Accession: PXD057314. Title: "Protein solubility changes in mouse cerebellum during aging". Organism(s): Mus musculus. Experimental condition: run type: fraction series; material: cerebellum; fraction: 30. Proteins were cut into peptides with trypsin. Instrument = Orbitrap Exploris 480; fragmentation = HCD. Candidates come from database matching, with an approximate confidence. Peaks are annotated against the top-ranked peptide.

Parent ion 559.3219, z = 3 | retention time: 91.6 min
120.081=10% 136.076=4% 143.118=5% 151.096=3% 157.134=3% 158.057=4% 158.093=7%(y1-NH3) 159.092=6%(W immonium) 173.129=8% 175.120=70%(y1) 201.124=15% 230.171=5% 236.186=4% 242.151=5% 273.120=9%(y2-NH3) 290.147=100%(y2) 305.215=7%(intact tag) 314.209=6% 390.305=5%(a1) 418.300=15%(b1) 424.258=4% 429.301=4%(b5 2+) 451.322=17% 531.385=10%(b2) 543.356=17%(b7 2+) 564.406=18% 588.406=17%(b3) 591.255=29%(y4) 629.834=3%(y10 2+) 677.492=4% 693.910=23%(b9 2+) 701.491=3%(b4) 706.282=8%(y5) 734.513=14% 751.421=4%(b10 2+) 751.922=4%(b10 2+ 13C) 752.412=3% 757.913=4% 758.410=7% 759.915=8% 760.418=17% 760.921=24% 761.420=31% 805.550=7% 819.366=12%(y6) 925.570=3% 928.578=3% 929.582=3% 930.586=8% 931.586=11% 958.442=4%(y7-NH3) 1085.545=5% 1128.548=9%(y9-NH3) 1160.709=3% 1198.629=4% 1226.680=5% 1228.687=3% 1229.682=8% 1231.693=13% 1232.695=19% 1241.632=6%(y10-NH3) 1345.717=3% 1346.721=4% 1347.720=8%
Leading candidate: [+304.2071]-LLGIRLDWDDR, probability 0.99
Chemical formula: C69[13C]7H123N19[15N]2O21
Precursor error: +3.6 ppm
Backbone bonds with an ion: 9 of 10
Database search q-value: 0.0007
Protein: Sodium/potassium-transporting ATPase subunit alpha-2 (Atp1a2, Q6PIE5)
Location: 880-890
Observed mass: 1674.944 Da
Stretches of unproven order: W8-D9